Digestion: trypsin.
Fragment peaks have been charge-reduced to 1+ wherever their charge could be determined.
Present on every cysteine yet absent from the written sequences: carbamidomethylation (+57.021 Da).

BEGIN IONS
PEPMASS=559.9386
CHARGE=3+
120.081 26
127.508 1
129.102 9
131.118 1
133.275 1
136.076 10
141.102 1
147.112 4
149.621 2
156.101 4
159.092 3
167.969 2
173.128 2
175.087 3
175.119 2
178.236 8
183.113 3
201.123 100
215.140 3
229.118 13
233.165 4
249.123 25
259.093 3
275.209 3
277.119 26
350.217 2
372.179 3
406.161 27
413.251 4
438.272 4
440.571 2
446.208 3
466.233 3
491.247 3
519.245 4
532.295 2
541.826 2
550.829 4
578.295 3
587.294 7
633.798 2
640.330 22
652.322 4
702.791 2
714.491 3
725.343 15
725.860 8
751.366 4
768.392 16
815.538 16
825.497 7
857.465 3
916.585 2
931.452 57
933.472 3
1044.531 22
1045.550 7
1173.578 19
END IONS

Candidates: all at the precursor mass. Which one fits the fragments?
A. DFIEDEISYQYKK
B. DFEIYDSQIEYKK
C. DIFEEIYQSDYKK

Answer: C
Count of matched b and y ions: 5 for A, 5 for B and 12 for C.

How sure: 0.99
Annotated peaks: a2 = 201.123 | y7 = 931.452 | int FEE = 406.161 | int FE = 277.119 | imm. F = 120.081 | int FE-CO = 249.123 | y5 = 640.330 | y8 = 1044.531 | y9 = 1173.578 | y6 = 768.392 | y11(2+) = 725.343 | b2 = 229.118 | imm. Y = 136.076 | y1-H2O = 129.102 | y9(2+) = 587.294 | int IFEE = 519.245 | y1 = 147.112 | y3 = 438.272 | y6-NH3 = 751.366 | y9-H2O(2+) = 578.295 | int EE = 259.093 | y2 = 275.209 | int EEI = 372.179 | y7(2+) = 466.233